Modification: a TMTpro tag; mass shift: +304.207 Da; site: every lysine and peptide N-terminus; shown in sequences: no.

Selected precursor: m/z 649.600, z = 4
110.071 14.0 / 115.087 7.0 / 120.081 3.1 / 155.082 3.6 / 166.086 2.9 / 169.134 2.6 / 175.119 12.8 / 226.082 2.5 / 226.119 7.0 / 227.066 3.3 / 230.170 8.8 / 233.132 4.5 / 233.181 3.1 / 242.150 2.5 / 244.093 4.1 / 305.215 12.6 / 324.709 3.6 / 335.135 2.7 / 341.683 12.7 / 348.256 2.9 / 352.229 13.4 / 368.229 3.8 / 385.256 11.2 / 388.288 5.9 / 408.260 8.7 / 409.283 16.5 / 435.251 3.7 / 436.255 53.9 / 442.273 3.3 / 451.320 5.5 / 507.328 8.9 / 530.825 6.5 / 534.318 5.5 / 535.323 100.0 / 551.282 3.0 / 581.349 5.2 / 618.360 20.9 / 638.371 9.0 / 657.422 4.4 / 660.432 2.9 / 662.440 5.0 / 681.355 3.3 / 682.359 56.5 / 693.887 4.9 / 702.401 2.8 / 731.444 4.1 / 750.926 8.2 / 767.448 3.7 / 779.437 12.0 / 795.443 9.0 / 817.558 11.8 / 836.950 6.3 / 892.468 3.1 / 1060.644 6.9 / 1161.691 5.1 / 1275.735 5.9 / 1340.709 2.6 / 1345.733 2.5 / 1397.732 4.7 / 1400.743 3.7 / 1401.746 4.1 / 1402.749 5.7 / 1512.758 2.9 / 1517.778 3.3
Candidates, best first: {"MVM(+15.99)IQDGPQNTGADKPLR": "99%"}
Modified residues: oxidation on M3; Formula: C98[13C]14H189N27[15N]4O34S2; Calculated monoisotopic mass: 2594.3806 Da; Share of listed intensity explained: 73%; Bond coverage: 14 of 17; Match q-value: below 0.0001; From protein: Far upstream element-binding protein 1 (FUBP1, Q96AE4)
Annotated peaks: 155.082 internal GP | 175.119 y1+ | 226.119 internal PQ | 242.150 internal IQ | 244.093 internal QD | 305.215 tag ion | 368.229 y3-NH3+ | 385.256 y3+ | 408.260 a1+ | 409.283 y4++ | 436.255 b1+ | 507.328 a2+ | 530.825 y7++ | 535.323 b2+ | 581.349 y8++ | 618.360 b3-CH4SO+ | 638.371 y9++ | 682.359 b3+ | 693.887 y10-NH3++ | 702.401 y10++ | 731.444 b4-CH4SO+ | 750.926 y11++ | 767.448 a4+ | 779.437 y12++ | 795.443 b4+ | 817.558 y4+ | 836.950 y13++ | 892.468 y14-NH3++ | 1060.644 y7+ | 1161.691 y8+ | 1275.735 y9+

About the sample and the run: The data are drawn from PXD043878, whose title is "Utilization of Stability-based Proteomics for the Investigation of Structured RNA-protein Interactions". The sample material stems from Homo sapiens. Recorded for this sample: strain: LNCaP; material: nuclear lysate. The peptides result from digestion with trypsin. Setup: Orbitrap Exploris 480, HCD.